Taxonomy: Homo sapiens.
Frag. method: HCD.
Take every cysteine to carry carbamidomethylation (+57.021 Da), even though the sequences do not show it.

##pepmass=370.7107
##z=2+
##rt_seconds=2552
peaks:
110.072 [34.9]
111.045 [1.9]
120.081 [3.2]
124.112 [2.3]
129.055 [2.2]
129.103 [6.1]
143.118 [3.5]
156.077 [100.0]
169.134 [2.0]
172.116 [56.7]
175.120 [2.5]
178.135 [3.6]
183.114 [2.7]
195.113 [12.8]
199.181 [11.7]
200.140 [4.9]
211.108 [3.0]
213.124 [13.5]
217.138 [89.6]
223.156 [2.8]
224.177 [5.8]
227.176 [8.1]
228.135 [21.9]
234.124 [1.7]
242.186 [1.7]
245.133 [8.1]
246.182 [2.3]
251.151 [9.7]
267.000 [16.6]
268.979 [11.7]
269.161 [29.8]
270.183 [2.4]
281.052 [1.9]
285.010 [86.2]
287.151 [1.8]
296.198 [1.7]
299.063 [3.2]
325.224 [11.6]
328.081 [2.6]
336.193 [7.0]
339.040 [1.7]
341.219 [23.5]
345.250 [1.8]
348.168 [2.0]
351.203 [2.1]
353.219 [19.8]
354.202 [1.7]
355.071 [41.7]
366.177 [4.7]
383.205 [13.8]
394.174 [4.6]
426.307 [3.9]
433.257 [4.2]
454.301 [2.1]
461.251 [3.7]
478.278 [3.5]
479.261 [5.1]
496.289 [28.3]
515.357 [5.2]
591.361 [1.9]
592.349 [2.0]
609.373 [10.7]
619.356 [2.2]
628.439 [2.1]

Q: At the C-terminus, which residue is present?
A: H, histidine.

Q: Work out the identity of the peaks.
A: 156.08: y1 +H | 269.16: y2 +L | 383.21: y3 +N | 496.29: y4 +L | 609.37: y5 +L | 245.13: b2 +ML | 251.15: y2-H2O | 366.18: y3-NH3 | 478.28: y4-H2O | 479.26: y4-NH3 | 592.35: y5-NH3 | 217.14: a2 | 199.18: int(LL-CO) | 200.14: int(LN-CO) | 227.18: int(LL) | 228.14: int(LN) | 341.22: int(LLN) | 454.30: int(LLNL) | 110.07: Imm-H

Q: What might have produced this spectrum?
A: MLLNLH (prob. 98%)